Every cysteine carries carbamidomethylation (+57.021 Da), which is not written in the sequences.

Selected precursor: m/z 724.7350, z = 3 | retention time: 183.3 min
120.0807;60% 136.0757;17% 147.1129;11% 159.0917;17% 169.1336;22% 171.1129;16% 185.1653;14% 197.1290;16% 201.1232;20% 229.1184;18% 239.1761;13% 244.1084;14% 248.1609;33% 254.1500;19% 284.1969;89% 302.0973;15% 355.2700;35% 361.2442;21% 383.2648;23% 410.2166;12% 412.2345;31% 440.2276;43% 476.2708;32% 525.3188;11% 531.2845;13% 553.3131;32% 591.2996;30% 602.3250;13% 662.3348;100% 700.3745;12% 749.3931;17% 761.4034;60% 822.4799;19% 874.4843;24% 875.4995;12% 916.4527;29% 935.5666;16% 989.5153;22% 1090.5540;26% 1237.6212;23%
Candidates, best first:
- LGLVPVGWIFTDLVADDLTK [0.99]
Modified residues: none; Elemental formula: C103H162N22O29; Calculated mass: 2171.1878 Da; Explained intensity: 81%; Bond coverage: 15 of 19; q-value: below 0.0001
Ion assignments: 120.0807 is immonium F, 147.1129 is y1, 159.0917 is immonium W, 169.1336 is internal-VP-CO, 171.1129 is b2, 197.1290 is internal-VP, 201.1232 is internal-DL-CO, 229.1184 is internal-DL, 244.1084 is internal-GW, 248.1609 is y2, 254.1500 is internal-PVG, 284.1969 is b3, 302.0973 is internal-ADD, 355.2700 is a4, 361.2442 is y3, 383.2648 is b4, 440.2276 is internal-PVGW, 476.2708 is y4, 553.3131 is internal-PVGWI, 591.2996 is y5, 662.3348 is y6, 761.4034 is y7, 822.4799 is b8, 874.4843 is y8, 935.5666 is b9, 989.5153 is y9, 1090.5540 is y10, 1237.6212 is y11

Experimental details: The sample under study is from Dreissena rostriformis bugensis. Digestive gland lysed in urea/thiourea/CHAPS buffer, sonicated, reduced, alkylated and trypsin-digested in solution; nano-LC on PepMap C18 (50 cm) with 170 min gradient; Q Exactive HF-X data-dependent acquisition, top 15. Conditions of this sample: material: digestive gland. The proteins underwent trypsin digestion. The experiment used Q Exactive HF-X as its mass spectrometer.